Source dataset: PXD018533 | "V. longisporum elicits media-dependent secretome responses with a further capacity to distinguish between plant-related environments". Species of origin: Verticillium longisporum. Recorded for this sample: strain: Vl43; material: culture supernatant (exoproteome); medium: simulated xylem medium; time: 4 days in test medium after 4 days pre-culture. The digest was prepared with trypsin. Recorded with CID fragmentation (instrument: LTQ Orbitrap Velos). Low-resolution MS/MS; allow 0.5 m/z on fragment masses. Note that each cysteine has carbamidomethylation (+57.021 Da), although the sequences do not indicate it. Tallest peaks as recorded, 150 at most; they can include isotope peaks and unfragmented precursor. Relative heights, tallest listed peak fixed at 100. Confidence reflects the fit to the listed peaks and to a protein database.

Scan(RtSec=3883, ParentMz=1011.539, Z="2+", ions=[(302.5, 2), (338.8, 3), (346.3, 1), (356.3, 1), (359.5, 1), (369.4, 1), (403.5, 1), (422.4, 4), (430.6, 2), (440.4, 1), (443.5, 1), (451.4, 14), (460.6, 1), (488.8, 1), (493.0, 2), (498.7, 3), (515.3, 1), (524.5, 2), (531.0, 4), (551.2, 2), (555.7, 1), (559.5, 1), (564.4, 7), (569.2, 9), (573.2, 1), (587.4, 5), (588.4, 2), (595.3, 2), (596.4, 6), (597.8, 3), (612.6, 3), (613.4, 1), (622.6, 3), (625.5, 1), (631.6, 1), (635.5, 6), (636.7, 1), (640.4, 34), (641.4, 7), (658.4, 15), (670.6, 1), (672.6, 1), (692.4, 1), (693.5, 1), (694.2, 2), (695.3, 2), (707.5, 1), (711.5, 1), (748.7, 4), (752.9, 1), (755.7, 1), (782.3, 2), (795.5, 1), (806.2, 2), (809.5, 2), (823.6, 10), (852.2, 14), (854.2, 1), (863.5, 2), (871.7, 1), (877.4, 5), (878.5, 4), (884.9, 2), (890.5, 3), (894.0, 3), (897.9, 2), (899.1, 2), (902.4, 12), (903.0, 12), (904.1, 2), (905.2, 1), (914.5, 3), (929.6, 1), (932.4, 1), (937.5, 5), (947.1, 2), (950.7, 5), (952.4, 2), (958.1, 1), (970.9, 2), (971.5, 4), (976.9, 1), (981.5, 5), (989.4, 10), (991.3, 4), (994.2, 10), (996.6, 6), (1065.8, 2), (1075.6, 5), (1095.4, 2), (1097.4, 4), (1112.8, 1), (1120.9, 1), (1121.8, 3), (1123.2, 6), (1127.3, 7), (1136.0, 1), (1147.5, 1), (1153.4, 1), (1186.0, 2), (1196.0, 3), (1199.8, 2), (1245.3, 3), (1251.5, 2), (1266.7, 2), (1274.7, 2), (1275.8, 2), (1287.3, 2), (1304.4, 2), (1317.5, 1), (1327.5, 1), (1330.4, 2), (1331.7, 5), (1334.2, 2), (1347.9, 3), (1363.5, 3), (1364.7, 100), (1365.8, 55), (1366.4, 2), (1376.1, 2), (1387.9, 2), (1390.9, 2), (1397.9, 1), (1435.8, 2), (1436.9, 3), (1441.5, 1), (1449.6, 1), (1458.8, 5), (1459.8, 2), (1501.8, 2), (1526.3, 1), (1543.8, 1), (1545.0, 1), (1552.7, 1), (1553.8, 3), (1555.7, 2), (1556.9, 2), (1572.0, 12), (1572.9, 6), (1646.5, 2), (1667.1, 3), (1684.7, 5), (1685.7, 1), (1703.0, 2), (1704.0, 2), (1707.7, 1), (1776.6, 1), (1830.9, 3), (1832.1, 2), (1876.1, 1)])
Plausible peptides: {"AFTGPLAPFNEELAILYR": 0.99}
Molecular formula: C96H144N22O26
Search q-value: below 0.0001
Measured neutral mass: 2021.063 Da
Fragment assignments: 451.4 y3; 564.4 y4; 569.2 b6-H2O; 587.4 b6; 588.4 b6 isotope; 635.5 y5; 636.7 y5 isotope; 640.4 b7-H2O; 641.4 b7-H2O isotope; 658.4 b7; 748.7 y6; 823.6 y14²⁺; 852.2 y15²⁺; 877.4 y7; 902.4 b9 or y16²⁺; 1347.9 y11-NH3; 1364.7 y11; 1365.8 y11 isotope; 1387.9 b13; 1435.8 y12; 1458.8 b14; 1459.8 b14 isotope; 1553.8 b15-H2O; 1572.0 b15; 1572.9 b15 isotope; 1703.0 y15; 1704.0 y15 isotope; 1830.9 b17-NH3